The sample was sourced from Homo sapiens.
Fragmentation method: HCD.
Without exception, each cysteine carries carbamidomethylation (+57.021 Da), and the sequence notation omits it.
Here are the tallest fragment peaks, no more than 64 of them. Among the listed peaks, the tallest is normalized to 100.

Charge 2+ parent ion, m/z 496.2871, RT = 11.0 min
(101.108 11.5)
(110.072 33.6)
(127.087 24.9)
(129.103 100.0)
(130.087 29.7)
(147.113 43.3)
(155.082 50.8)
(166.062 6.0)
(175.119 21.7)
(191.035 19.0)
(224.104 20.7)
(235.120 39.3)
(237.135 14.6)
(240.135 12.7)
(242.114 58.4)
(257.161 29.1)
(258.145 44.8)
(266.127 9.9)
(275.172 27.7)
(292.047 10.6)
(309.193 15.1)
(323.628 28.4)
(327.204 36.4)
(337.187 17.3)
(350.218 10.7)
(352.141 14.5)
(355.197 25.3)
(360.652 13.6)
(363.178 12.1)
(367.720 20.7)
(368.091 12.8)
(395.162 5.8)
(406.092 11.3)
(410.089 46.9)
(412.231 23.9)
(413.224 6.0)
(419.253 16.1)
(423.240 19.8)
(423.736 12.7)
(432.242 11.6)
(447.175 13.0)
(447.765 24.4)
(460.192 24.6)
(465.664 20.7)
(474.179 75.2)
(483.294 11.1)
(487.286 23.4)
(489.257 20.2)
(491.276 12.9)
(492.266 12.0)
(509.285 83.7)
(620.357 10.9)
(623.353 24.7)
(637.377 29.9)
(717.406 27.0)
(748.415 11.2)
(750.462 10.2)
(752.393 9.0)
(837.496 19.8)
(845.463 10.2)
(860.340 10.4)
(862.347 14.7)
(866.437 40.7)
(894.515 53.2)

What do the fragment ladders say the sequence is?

A precursor at m/z 496.2871 with charge 2+ means a neutral mass of 990.560 Da.

With water plus a proton (19.018) as the starting point, the y ladder from the C-terminus reads:
y1 147.113: +128.095 = K
y2 275.172: +128.059 = Q
y3 412.231: +137.059 = H
y4 509.285: +97.054 = P
y5 637.377: +128.092 = K
y6 750.462: +113.085 = L/I
y7 837.496: +87.034 = S
y8 894.515: +57.019 = G
Remaining mass between the last y ion and MH+: 97.05 = P

b fragments, read from the N-terminus, starting with one proton (1.007):
b2 155.082: +154.075 = a gap that could be G + P
b3 242.114: +87.032 = S
b4 355.197: +113.083 = L/I
b5 483.294: +128.097 = K
b7 717.406: +234.112 = a gap that could be A + Y, or F + S, or H + P
b8 845.463: +128.057 = Q
Between the last b ion and the whole peptide (MH+ - H2O): 128.09 = K

The sequence assigned to this spectrum is PGSIKPHQK, and its computed mass is 990.561 Da. These steps cannot tell L from I.

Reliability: 99%
Ion assignments: 147.113 = y1 | 275.172 = y2 | 412.231 = y3 | 509.285 = y4 | 637.377 = y5 | 750.462 = y6 | 837.496 = y7 | 419.253 = y7^2 | 894.515 = y8 | 447.765 = y8^2 | 155.082 = b2 | 242.114 = b3 | 355.197 = b4 | 483.294 = b5 | 717.406 = b7 | 845.463 = b8 | 423.240 = b8^2 | 129.103 = y1-H2O | 130.087 = y1-NH3 | 257.161 = y2-H2O | 258.145 = y2-NH3 | 491.276 = y4-H2O | 620.357 = y5-NH3 | 224.104 = b3-H2O | 337.187 = b4-H2O | 127.087 = a2 | 327.204 = a4 | 487.286 = precursor-H2O^2 | 235.120 = int(PH) | 266.127 = int(HQ) | 363.178 = int(PHQ) | 101.108 = immonium K | 110.072 = immonium H